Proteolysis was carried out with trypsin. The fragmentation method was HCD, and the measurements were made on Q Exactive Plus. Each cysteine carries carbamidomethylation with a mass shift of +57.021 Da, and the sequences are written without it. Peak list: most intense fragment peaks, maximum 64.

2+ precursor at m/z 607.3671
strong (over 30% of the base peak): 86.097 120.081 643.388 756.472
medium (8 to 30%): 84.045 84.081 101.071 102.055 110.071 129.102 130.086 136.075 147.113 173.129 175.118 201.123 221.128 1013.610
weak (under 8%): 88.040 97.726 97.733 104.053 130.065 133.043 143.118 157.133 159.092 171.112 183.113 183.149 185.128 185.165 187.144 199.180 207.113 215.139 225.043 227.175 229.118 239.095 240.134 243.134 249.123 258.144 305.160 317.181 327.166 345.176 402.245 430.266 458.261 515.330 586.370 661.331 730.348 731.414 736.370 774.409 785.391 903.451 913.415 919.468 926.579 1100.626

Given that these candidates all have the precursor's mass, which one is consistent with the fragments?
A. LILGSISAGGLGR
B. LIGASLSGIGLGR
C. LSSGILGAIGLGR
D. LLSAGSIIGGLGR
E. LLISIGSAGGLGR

Candidate C.

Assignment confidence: 99%
Fragment assignments:
L/I immonium	86.097
internal GI-CO	143.118
internal AI-CO	157.133
internal GI	171.112
a2+	173.129
y1+	175.118
b2-H2O+	183.113
internal AI	185.128
internal IL-CO	199.180
b2+	201.123
internal IL	227.175
internal SGI-H2O	240.134
internal SGI	258.144
a4+	317.181
b4-H2O+	327.166
b4+	345.176
y4+	402.245
a5+	430.266
b5+	458.261
y5+	515.330
y6+	586.370
y7+	643.388
y8+	756.472
y10+	926.579
y11+	1013.610